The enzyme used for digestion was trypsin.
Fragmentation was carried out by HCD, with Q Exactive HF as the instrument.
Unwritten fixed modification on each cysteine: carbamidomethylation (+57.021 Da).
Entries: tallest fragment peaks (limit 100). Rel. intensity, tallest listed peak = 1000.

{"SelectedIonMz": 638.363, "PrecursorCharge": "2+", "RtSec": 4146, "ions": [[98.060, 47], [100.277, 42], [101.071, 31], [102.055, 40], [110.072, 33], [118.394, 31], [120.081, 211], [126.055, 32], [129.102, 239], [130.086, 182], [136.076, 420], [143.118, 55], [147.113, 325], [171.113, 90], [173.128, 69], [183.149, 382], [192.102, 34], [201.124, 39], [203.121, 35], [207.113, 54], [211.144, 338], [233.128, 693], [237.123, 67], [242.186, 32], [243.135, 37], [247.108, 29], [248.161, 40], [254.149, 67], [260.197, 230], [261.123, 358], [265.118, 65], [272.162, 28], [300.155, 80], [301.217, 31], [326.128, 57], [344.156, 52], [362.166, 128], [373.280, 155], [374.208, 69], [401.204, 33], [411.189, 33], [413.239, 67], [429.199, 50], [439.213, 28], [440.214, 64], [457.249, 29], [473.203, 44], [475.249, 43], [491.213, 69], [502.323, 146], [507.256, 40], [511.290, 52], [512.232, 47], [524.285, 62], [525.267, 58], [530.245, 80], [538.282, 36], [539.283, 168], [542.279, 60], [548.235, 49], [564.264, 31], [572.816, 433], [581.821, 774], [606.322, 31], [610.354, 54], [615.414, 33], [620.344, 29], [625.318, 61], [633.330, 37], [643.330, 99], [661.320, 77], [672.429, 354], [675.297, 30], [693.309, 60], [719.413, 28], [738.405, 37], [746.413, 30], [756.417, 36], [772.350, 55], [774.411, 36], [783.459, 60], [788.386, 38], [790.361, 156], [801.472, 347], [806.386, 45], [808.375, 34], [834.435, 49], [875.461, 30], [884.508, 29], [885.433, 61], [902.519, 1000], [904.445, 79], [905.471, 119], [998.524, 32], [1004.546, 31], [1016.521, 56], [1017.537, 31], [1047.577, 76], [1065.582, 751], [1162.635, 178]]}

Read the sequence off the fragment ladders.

The neutral mass calculated from the precursor m/z 638.363 and charge 2+ is 1274.711 Da.

y ladder, starting at 19.018 for water plus a proton, read from the C-terminus:
y1 147.113: +128.095 = K
y2 260.197: +113.084 = L/I
y3 373.280: +113.083 = L/I
y4 502.323: +129.043 = E
y5 615.414: +113.091 = L/I
y6 672.429: +57.015 = G
y7 801.472: +129.043 = E
y8 902.519: +101.047 = T
y9 1065.582: +163.063 = Y
y10 1162.635: +97.053 = P
Remaining mass between the last y ion and MH+: 113.08 = L/I

b series read N-terminus first; origin at a proton (1.007):
b2 211.144: +210.137 = a gap that could be L/I + P
b3 374.208: +163.064 = Y
b 661.320: +287.112 = a gap that could be T + W
b 1016.521: +355.201 = a gap, left open
(MH+ - H2O) less the final b ion: 241.19 = a gap that could be K + L/I

The peptide matched here is LPYTEGIEILK; its mass is calculated as 1274.712 Da. These steps cannot tell L from I.

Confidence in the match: 99%
Fragment assignments:
ion	m/z
immonium E	102.06
y1-H2O	129.10
y1-NH3	130.09
immonium Y	136.08
int GI-CO	143.12
y1	147.11
int GI	171.11
a2	183.15
b2	211.14
int PY-CO	233.13
int YT-CO	237.12
y2-H2O	242.19
int IE	243.14
int YT-H2O	247.11
y2	260.20
int PY	261.12
int YT	265.12
int EGI	300.16
y3	373.28
b3	374.21
int TEGI	401.20
int GIEI	413.24
int EGIE	429.20
b4-H2O	457.25
int PYTE	491.21
y4	502.32
y9-H2O++	524.29
int PYTEG	548.24
y10-H2O++	572.82
y10++	581.82
y5	615.41
b6	661.32
y6	672.43
y7-H2O	783.46
y7	801.47
y8-H2O	884.51
b8-H2O	885.43
y8	902.52
b9-H2O	998.52
b9	1016.52
y9-H2O	1047.58
y9	1065.58
y10	1162.64